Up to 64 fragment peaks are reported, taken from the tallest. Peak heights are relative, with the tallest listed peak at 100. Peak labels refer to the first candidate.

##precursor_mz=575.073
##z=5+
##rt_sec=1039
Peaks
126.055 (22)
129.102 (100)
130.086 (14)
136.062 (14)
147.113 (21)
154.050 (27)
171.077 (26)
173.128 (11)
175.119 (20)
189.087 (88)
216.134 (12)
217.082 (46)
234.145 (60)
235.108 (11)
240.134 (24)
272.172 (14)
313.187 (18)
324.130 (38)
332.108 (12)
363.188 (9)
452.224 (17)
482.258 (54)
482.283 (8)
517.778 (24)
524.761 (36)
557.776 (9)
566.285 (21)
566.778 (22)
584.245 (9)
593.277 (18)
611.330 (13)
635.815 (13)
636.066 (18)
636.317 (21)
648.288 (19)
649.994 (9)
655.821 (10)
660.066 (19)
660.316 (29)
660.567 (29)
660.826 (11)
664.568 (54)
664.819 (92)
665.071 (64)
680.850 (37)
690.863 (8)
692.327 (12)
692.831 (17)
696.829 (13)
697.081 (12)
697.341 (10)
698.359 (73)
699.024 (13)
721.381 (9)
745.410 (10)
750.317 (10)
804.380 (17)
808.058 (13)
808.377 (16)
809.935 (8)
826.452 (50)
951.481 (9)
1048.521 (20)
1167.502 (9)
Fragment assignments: {"129.10": "y1-H2O", "130.09": "y1-NH3", "147.11": "y1", "189.09": "a2", "216.13": "y2-H2O", "217.08": "b2", "234.15": "y2", "313.19": "internal KPS", "332.11": "b3", "363.19": "y3", "524.76": "y9++", "593.28": "y5", "680.85": "y12++", "1048.52": "y9"}
Candidate: SEDFDRSEC[Carbamidomethyl]KEKPSKPTEKTEESK, probability 90%
Modified residues: carbamidomethylation on C9
Molecular formula: C118H191N33O48S
Matched intensity: 31%
Backbone bonds with an ion: 8 of 23
Organism: Homo sapiens
Neutral mass: 2870.329 Da

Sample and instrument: In terms of species, the sample is from Homo sapiens. Conditions of this sample: clinical group: histologically normal; time: fetal; material: gut; extract: basic reversed-phase peptide fractionation; method: basic reversed-phase fractionation, LTQ Orbitrap Elite; fraction: 02. Ions fragmented via HCD.